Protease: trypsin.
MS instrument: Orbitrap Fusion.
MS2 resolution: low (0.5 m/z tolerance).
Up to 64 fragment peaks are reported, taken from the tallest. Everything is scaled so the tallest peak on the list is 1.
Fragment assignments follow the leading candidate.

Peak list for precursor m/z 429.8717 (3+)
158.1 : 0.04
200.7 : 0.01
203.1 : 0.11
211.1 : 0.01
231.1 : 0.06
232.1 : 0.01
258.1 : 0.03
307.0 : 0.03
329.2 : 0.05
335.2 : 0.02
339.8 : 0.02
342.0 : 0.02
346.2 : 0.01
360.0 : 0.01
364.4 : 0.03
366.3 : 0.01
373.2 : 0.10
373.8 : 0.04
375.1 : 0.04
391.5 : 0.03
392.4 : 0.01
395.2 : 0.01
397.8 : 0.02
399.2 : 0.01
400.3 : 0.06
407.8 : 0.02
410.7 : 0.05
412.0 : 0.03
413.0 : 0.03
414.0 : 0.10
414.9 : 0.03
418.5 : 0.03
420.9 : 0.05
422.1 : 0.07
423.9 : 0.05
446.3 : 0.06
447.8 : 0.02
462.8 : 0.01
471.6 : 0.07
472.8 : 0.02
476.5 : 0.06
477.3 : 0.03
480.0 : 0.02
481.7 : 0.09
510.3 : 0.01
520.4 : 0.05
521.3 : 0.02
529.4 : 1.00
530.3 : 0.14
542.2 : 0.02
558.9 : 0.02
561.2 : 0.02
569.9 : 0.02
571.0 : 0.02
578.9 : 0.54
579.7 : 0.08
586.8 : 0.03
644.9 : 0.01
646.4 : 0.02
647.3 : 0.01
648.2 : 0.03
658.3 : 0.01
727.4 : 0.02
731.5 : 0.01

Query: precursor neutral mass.
1286.593 Da. Working: subtract the proton mass 1.00728 from the m/z, then multiply by 3.

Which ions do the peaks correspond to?
400.3 y3, 364.4 y6^2+, 529.4 y9^2+, 578.9 y10^2+, 231.1 b2, 203.1 a2

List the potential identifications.
MVDNTPDDPRK
Confidence in the match: 0.99

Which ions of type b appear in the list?
b2.